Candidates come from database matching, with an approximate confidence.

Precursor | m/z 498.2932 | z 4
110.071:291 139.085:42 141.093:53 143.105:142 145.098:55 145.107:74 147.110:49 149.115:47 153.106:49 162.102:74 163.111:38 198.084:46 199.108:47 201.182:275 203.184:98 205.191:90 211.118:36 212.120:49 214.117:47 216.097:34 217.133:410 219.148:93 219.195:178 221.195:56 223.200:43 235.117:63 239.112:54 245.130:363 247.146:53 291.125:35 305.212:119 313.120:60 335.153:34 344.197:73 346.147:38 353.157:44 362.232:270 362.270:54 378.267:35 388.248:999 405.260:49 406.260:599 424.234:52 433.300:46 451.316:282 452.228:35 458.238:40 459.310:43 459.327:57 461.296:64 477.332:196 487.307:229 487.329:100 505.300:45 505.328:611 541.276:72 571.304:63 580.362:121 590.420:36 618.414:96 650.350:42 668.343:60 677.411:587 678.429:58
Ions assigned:
  451.316 y(1) +K[iTRAQ8plex]
  580.362 y(2) +E
  677.411 y(3) +P
  406.260 b(1) +[iTRAQ8plex]-T
  505.328 b(2) +V
  618.414 b(3) +L
  378.267 a(1)
  477.332 a(2)
  590.420 a(3)
  344.197 int. PFV
  353.157 int. NTH
  458.238 int. PFVN
  110.071 imm. H
  305.212 tag ion
Candidate: [iTRAQ8plex]-TVLPFVNTHPEK[iTRAQ8plex], probability 99%
PTMs: an iTRAQ 8-plex tag on the N-terminus and an iTRAQ 8-plex tag on K12 | Elemental formula: C78[13C]14H148N22[15N]2O24 | Precursor mass error: -3.6 ppm | Protein: Integrin beta (ITGB2, A0ABI7ZVN3) | Position in protein: 192-203 | Taxon: Felis catus | Observed mass: 1989.144 Da | Stretches of unproven order: P4-H9

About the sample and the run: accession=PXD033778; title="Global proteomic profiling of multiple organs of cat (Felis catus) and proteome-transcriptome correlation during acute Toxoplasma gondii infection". Biological source: Felis catus. Experimental condition: time: 7 days post-infection. The proteins had been digested by trypsin. For these measurements the instrument was TripleTOF 5600.